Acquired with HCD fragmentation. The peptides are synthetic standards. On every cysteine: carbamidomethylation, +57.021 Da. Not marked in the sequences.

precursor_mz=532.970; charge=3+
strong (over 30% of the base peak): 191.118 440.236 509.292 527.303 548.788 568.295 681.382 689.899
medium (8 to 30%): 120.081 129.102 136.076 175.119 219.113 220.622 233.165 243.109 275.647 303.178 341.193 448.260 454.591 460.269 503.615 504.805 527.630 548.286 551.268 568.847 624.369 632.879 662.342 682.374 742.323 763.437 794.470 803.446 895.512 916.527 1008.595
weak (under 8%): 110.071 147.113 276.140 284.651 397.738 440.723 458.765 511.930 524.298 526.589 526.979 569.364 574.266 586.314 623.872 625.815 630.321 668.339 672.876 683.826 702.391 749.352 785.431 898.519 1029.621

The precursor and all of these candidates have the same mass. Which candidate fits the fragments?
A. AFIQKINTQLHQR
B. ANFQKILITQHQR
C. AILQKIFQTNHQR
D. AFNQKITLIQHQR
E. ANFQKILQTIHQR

The answer is D. Match counts for b and y ions: 11 for A, 15 for B, 6 for C, 24 for D and 12 for E.

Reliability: 99%
Annotated peaks: 689.899 y11^2 | 568.295 y4 | 191.118 a2 | 681.382 y5 | 440.236 y3 | 509.292 y12^3 | 527.303 parent-NH3^3 | 460.269 y11^3 | 120.081 immonium F | 916.527 b8 | 568.847 y9^2 | 219.113 b2 | 341.193 y5^2 | 803.446 b7 | 895.512 y7 | 303.178 y2 | 504.805 y8^2 | 632.879 y10^2 | 624.369 y10-NH3^2 | 448.260 y7^2 | 794.470 y6 | 1008.595 y8 | 175.119 y1 | 551.268 y4-NH3 | 243.109 int NQ | 763.437 y12^2 | 220.622 y3^2 | 702.391 b6 | 458.765 b8^2 | 785.431 b7-H2O | 898.519 b8-H2O | 623.872 y10-H2O^2 | 276.140 y4-NH3^2 | 284.651 y4^2 | 1029.621 b9 | 397.738 y6^2 | 110.071 immonium H